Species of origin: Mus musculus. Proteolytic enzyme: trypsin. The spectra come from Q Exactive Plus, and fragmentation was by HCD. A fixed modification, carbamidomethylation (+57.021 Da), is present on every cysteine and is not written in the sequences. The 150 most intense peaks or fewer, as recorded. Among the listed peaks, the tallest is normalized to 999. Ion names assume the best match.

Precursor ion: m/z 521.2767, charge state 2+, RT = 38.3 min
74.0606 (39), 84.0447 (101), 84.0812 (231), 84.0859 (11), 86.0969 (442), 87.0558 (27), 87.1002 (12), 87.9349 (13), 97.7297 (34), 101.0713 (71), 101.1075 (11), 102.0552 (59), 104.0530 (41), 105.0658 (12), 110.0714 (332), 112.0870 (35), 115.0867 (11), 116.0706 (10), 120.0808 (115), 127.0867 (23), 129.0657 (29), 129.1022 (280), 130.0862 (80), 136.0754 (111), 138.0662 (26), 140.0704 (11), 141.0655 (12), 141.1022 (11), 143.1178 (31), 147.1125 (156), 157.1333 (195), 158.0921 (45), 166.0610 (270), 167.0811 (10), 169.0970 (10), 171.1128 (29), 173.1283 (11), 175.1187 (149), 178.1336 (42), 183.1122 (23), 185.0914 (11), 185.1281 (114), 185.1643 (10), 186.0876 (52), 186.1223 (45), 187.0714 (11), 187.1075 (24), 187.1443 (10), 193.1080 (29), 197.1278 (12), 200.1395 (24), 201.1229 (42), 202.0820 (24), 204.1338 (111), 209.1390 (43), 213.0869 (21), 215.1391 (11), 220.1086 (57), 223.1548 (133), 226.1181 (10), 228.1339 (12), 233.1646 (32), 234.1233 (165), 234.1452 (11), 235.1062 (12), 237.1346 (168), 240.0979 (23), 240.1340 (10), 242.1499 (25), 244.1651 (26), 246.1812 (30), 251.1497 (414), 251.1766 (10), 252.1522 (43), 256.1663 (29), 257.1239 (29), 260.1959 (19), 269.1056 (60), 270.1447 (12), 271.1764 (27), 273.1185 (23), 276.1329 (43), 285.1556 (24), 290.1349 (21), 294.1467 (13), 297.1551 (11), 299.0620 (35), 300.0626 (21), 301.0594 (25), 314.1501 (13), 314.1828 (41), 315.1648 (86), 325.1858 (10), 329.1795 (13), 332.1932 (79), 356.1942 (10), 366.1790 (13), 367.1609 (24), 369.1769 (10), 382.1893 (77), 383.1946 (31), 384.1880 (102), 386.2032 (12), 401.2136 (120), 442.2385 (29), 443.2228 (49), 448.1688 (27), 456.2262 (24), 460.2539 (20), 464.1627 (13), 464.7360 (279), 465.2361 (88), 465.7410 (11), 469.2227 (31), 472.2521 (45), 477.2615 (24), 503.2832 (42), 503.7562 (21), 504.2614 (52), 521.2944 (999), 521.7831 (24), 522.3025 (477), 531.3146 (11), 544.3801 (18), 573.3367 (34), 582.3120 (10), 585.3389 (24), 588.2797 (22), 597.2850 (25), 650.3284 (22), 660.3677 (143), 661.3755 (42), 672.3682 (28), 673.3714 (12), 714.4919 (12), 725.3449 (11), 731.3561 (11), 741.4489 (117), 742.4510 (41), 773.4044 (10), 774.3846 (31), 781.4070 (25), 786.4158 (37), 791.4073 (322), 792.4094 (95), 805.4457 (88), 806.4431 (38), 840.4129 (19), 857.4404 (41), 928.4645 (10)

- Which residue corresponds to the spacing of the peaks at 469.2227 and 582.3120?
  Delta = 113.0893; match: leucine or isoleucine (L/I) (residue mass 113.0841).

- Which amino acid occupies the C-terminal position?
  Residue: lysine (K).

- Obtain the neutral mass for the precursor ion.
  1040.539 Da, from (m/z − 1.00728) × 2.

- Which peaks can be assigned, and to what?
  86.0969	immonium L/I
251.1497	b2
110.0714	immonium H
791.4073	y7
129.1022	y1-H2O
464.7360	y8++
84.0812	immonium K-NH3
147.1125	y1
660.3677	y6
223.1548	a2
204.1338	y2
84.0447	immonium Q-NH3
792.4094	y7 iso1
465.2361	y8++ iso1
315.1648	y3-NH3
130.0862	y1-NH3
332.1932	y3
382.1893	b3
101.0713	immonium Q
269.1056	internal HM
186.0876	internal QG
443.2228	y4-NH3
158.0921	internal QG-CO
186.1223	y2-H2O
252.1522	b2 iso1
661.3755	y6 iso1
201.1229	internal SL
314.1828	y3-H2O
104.0530	immonium M
573.3367	y5
469.2227	b4
383.1946	b3 iso1
774.3846	y7-NH3
257.1239	internal QQ
442.2385	y4-H2O
242.1499	internal LQ
456.2262	y8-NH3++
187.1075	y2-NH3
183.1122	internal SL-H2O
460.2539	y4
329.1795	internal SLQ
87.1002	immonium L/I iso1
101.1075	immonium K
173.1283	internal SL-CO
465.7410	y8++ iso2
773.4044	y7-H2O
928.4645	y8
582.3120	b5

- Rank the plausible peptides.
  1. LHMSLQQGK (almost certain)

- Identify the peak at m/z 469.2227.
  What appears at m/z 469.2227 is b4, namely the first 4 residues (LHMS), charge 1+.

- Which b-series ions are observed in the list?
  b2, b3, b4 and b5.

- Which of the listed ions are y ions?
  y1, y2, y3, y4, y5, y6, y7 and y8.